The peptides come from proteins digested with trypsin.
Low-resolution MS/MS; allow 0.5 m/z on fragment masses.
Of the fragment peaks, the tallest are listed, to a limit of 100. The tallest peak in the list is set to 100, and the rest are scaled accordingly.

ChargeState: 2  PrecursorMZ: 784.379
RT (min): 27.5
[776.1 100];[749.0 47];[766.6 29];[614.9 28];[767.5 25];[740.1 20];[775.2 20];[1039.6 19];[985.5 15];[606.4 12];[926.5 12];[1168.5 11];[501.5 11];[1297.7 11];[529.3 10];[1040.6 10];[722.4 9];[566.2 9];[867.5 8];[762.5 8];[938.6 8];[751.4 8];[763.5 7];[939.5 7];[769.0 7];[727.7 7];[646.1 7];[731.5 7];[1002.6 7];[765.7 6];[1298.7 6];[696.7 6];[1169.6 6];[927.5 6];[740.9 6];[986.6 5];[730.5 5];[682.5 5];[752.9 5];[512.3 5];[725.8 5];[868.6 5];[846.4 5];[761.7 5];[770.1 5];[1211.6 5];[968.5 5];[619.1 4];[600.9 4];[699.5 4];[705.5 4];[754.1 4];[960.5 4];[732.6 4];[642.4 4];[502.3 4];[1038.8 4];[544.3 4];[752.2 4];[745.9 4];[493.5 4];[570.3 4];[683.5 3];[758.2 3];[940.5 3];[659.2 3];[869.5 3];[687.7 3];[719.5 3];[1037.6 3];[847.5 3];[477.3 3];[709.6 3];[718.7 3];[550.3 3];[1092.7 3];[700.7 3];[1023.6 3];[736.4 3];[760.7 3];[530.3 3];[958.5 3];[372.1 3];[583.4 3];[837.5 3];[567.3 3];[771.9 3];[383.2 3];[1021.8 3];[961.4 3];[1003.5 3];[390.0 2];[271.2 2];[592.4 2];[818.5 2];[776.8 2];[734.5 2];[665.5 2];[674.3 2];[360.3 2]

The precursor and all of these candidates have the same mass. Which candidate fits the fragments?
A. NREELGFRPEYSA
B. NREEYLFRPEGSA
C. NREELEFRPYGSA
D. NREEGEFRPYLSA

Answer: A

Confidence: near certain, 99%
Marked peaks:
ion	m/z
b2	271.2
b3-NH3	383.2
b4-NH3	512.3
b4	529.3
b4 iso1	530.3
y5	566.2
y5 iso1	567.3
b10^2	614.9
b5	642.4
b6	699.5
y6	722.4
b12^2	740.1
precursor-H2O^2	775.2
b7	846.4
b7 iso1	847.5
y8	926.5
y8 iso1	927.5
b8-NH3	985.5
b8-NH3 iso1	986.6
b8	1002.6
b8 iso1	1003.5
y9	1039.6
y9 iso1	1040.6
y10	1168.5
y10 iso1	1169.6
b10-NH3	1211.6
y11	1297.7
y11 iso1	1298.7